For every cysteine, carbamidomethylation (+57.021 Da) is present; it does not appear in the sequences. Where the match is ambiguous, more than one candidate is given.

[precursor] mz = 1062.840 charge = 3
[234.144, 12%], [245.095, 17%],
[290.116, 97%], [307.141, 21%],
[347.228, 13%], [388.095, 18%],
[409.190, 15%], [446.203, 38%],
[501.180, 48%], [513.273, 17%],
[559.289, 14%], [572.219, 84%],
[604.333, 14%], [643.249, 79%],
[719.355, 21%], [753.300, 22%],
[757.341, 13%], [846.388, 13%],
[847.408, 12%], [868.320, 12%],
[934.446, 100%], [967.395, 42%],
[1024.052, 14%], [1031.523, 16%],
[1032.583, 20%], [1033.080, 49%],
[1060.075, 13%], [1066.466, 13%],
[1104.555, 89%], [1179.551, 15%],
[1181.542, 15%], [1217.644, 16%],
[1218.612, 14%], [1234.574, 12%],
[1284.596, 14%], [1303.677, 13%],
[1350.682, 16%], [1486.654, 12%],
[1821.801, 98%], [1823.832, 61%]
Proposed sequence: TGMFPSNFIKELSGESDELGISQDEQLSK, 90%
PTMs: none
Molecular formula: C137H216N34O51S
Monoisotopic mass: 3185.5074 Da
From protein: SH3 domain-containing kinase-binding protein 1 (SH3KBP1, Q96B97)
Residues: 144-172
Organism: Homo sapiens
Measured neutral mass: 3185.498 Da
Annotation: 234.144: y2+, 290.116: b3+, 347.228: y3+, 446.203: internal-FPSN, 559.289: internal-PSNFI, 604.333: y5+, 719.355: y6+, 847.408: y7+, 934.446: y8+, 1104.555: y10+, 1217.644: y11+, 1234.574: b23++, 1821.801: y17+, 1823.832: b17-NH3+

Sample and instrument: The sample originates from Homo sapiens. Conditions of this sample: clinical group: rheumatoid arthritis; material: CD14+ monocytes; method: LC-MS/MS Q Exactive. enzyme=trypsin. Fragmentation | HCD.